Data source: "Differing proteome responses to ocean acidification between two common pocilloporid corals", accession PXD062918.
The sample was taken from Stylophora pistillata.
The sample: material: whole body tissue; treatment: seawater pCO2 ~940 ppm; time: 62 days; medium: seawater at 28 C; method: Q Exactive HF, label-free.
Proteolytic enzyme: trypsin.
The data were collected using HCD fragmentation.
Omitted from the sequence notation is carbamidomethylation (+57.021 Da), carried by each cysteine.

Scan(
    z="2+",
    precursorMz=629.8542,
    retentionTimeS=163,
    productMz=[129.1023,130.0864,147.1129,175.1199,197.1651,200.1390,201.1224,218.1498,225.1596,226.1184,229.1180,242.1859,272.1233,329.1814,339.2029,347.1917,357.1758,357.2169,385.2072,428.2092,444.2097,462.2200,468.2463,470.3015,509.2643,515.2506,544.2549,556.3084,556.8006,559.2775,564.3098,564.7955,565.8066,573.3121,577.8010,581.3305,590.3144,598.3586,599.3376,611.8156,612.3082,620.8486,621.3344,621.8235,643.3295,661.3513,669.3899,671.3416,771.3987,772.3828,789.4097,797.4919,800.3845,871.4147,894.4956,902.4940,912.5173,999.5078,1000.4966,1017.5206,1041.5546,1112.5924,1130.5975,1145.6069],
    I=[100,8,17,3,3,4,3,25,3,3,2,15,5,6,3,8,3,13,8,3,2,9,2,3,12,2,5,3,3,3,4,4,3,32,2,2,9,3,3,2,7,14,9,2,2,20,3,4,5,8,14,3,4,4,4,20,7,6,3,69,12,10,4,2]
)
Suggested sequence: LKDLQAKDEAK (confidence 0.99)
Calculated mass: 1257.6929 Da
Explained intensity: 86%
Cleavages seen: 10 of 10
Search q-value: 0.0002
Protein's organism: Stylophora pistillata
Neutral mass: 1257.694 Da
Order not fixed by the main ion series: none
Fragment annotation:
y1-H2O	129.1023
y9	1017.5206
y10^2	573.3121
y2	218.1498
y6	661.3513
y8	902.4940
y1	147.1129
b2	242.1859
y7	789.4097
p-H2O^2	620.8486
b3	357.2169
b9	1041.5546
y9^2	509.2643
b10	1112.5924
p-NH3^2	621.3344
y5	590.3144
y4	462.2200
y7-NH3	772.3828
y1-NH3	130.0864
y3	347.1917
b8	912.5173
y3-H2O	329.1814
y9-H2O	999.5078
y7-H2O	771.3987
y10-NH3^2	564.7955
y10-H2O^2	564.3098
y2-H2O	200.1390
b8-H2O	894.4956
b6	669.3899
b7	797.4919
b4	470.3015
b2-NH3	225.1596
y2-NH3	201.1224
y9-NH3	1000.4966
b5	598.3586
internal-DLQ	357.1758
b10^2	556.8006
b3-H2O	339.2029
y4-H2O	444.2097
internal-DL	229.1180
y10	1145.6069
b5-NH3	581.3305